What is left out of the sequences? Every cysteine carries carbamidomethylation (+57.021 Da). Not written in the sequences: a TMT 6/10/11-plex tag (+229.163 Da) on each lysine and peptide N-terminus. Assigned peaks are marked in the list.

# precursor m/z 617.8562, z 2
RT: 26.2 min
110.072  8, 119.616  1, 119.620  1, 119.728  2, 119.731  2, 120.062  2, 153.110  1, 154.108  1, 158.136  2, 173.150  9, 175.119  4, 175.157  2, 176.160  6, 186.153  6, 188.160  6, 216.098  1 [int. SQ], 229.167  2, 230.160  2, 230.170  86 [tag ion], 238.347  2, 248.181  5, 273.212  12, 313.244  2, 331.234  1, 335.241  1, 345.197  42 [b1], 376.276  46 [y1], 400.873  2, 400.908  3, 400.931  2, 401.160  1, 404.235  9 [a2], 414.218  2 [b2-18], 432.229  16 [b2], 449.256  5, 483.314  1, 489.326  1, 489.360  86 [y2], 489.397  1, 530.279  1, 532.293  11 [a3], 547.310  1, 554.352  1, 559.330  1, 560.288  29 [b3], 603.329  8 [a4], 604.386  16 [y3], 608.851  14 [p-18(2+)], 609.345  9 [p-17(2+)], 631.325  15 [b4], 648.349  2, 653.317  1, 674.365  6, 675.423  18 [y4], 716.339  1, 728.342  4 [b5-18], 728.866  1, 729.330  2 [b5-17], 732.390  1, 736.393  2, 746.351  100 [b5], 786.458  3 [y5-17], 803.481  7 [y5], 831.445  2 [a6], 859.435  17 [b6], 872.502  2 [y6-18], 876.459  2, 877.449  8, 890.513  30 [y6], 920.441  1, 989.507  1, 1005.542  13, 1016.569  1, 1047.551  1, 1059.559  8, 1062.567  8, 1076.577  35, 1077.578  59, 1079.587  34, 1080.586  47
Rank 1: DSQADLK
Assignment confidence: 99%
Mods: only the fixed ones | Molecular formula: C47[13C]8H93N11[15N]2O18 | Calculated monoisotopic mass: 1233.6971 Da | Error: +0.6 ppm | Matched intensity: 63% | Backbone bonds with an ion: 6 of 6 | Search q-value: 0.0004 | Measured neutral mass: 1233.698 Da

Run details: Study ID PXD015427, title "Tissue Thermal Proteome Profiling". The sample under study is from Rattus norvegicus. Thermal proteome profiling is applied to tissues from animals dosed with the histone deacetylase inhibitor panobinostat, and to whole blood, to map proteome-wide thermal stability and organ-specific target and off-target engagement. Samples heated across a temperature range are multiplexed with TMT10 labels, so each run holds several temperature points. Peptides were generated by digestion with trypsin. The spectra come from Q Exactive, and fragmentation was by HCD.